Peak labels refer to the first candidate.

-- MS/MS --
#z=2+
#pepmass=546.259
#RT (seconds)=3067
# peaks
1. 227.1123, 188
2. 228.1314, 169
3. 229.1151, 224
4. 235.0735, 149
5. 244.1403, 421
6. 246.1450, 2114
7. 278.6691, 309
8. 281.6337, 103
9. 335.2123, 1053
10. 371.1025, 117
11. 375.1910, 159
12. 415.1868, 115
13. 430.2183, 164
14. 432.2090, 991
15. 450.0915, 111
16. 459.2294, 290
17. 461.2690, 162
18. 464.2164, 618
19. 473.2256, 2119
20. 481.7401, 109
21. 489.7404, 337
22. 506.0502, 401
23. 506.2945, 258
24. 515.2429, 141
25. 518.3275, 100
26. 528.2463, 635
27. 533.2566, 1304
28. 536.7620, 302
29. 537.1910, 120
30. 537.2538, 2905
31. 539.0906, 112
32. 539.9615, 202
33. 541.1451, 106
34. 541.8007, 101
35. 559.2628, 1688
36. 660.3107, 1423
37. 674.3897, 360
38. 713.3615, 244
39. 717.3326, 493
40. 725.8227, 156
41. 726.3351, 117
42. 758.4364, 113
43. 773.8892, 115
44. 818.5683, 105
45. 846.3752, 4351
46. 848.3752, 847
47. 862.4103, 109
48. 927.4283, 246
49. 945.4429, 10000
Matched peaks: [(227.11, "b2-NH3+"), (244.14, "b2+"), (246.15, "y2+"), (375.19, "y3+"), (415.19, "y4-NH3+"), (430.22, "b3+"), (432.21, "y4+"), (464.22, "b8-H2O++"), (473.23, "b8++"), (515.24, "y5-H2O+"), (533.26, "y5+"), (537.25, "precursor-H2O++"), (559.26, "b4+"), (660.31, "b5+"), (717.33, "b6+"), (846.38, "b7+"), (848.38, "y7+"), (927.43, "b8-H2O+"), (945.44, "b8+")]
Proposed sequence: SRWETGEVQ, probability 99%
Mods: none | Theoretical neutral mass: 1090.5043 Da | Explained intensity: 82% | Bond coverage: 7 of 8 | Protein match: Lymphocyte-specific protein 1 (LSP1, P33241) | Residues: 265-273 | Species: Homo sapiens

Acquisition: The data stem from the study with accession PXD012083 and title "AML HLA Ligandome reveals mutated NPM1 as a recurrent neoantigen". Taxon: Homo sapiens. Sample conditions: material: peripheral blood mononuclear cells; clinical group: acute myeloid leukemia; extract: HLA-bound peptides (immunoprecipitation). Protease treatment was omitted before the peptides were measured. Fragmentation type: CID.